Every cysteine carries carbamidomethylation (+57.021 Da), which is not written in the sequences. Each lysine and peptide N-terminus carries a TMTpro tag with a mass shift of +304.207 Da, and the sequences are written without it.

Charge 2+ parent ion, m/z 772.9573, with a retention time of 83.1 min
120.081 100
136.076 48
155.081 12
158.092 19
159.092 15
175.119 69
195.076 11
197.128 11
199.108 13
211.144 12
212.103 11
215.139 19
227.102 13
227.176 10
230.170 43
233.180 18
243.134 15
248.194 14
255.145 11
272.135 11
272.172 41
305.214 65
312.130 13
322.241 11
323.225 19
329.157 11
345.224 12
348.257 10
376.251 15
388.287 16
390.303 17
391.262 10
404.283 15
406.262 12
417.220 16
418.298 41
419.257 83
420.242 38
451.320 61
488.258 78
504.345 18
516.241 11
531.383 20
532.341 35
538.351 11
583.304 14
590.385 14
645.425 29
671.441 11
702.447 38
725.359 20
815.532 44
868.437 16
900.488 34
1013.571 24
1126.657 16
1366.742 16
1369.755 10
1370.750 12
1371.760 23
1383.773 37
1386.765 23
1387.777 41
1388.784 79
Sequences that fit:
1) NLLGLLEAAGNR | 99%
Monoisotopic mass: 1543.9007 Da
Precursor mass error: -0.4 ppm
Matched intensity: 36%
Organism: Rattus norvegicus
Precursor neutral mass: 1543.900 Da
Order taken from the database: L6-E7, A9-N11
Fragment assignments: y1 (175.119) | y4 (417.220) | y5 (488.258) | y9 (900.488) | y10 (1013.571) | y11 (1126.657) | b1 (419.257) | b2 (532.341) | b3 (645.425) | b4 (702.447) | b5 (815.532) | y1-NH3 (158.092) | y2-NH3 (272.135) | y3-NH3 (329.157) | a1 (391.262) | a2 (504.345) | intact tag (305.214)

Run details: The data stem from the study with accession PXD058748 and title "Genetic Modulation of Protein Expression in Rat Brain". The origin of the sample is Rattus norvegicus. Conditions of this sample: material: whole brain. Digestion enzyme: trypsin. Spectra from Orbitrap Fusion, fragmentation method HCD.